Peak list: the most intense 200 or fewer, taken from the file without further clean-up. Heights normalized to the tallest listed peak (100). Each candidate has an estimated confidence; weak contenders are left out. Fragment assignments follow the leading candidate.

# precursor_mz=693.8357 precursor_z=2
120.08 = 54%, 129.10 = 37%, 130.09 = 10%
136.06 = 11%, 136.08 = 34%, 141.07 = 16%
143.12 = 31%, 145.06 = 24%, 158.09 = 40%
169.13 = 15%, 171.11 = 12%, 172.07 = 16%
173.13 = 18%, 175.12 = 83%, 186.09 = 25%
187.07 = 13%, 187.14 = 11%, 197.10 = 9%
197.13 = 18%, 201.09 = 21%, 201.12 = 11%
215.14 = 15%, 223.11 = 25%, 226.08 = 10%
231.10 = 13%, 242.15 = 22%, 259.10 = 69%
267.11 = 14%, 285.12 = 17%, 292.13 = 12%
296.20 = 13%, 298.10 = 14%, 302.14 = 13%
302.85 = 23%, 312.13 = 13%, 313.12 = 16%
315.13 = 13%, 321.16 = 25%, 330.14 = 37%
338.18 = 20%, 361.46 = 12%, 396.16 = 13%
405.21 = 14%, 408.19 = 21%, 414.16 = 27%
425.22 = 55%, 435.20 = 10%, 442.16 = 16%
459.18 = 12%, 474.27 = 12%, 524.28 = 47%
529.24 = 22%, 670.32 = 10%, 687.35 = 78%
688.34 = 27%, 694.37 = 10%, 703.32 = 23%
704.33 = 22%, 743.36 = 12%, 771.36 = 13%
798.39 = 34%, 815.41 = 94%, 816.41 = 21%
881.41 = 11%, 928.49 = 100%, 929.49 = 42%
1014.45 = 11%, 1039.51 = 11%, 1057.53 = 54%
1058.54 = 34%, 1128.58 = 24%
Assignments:
928.49 y7
815.41 y6
175.12 y1
687.35 y5
259.10 b3
425.22 y3
1057.53 y8
524.28 y4
929.49 y7 13C
158.09 y1-NH3
330.14 b4
798.39 y6-NH3
1058.54 y8 13C
136.08 imm Y
688.34 y5 13C
186.09 int NA
321.16 y2-NH3
1128.58 y9
145.06 b2
242.15 int LQ
408.19 y3-NH3
201.09 int AE
816.41 y6 13C
338.18 y2
442.16 b5-NH3
172.07 int GN
313.12 b4-NH3
312.13 b4-H2O
302.14 a4
292.13 int QY
459.18 b5
670.32 y5-NH3
First choice: SGNAELQYVSYR [almost certain, 99%]
Modified residues: none | Elemental formula: C60H91N17O21 | Mass error: -0.5 ppm | Matched intensity: 64% | Cleavages seen: 10 of 11 | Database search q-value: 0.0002 | Protein's organism: Proteus mirabilis

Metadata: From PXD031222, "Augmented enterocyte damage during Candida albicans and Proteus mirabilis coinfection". The study covers Candida albicans and Proteus mirabilis HI4320. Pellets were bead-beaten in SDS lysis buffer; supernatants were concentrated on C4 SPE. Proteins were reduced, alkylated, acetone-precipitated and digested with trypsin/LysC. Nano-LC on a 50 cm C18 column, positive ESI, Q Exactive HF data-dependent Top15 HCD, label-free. Recorded for this sample: strain: HI4320; medium: KBM cell culture medium; treatment: none (unconditioned medium); time: 5 h. Proteolysis was carried out with trypsin. Mass spectrometer used: Q Exactive HF.